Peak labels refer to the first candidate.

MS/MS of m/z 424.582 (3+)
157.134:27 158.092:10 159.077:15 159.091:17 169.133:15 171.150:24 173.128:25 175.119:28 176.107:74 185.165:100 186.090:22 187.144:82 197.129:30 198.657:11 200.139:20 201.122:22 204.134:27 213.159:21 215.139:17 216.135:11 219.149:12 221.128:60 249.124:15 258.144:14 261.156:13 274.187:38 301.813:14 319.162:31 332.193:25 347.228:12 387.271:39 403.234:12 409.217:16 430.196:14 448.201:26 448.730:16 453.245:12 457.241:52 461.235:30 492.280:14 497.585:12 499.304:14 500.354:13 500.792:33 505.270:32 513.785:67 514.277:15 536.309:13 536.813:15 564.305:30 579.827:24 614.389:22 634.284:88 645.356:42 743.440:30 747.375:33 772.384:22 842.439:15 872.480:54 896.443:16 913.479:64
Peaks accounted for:
ion	m/z
y1	175.119
y2	274.187
y3	387.271
y4	500.354
y6	743.440
y7	872.480
y8(2+)	500.792
y9(2+)	536.309
y10(2+)	579.827
b2	201.122
b7	772.384
y1-NH3	158.092
y8-NH3(2+)	492.280
a2	173.128
y9(2+) 13C	536.813
Sequence: LSAKEENLIVR 0.99
Formula: C55H98N16O18; Theoretical neutral mass: 1270.7245 Da; Explained intensity: 22%; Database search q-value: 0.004; Source protein: Beta sliding clamp (dnaN, O67725); Species: Aquifex aeolicus; Measured neutral mass: 1270.724 Da; Peptide ends: one end was not made by the enzyme; Stretches of unproven order: E6-N7

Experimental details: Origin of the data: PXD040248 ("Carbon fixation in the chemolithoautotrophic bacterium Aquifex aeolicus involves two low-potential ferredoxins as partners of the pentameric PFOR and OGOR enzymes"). organism=Aquifex aeolicus. Digestion enzyme: trypsin. Spectra were acquired by HCD fragmentation; the instrument was Q Exactive.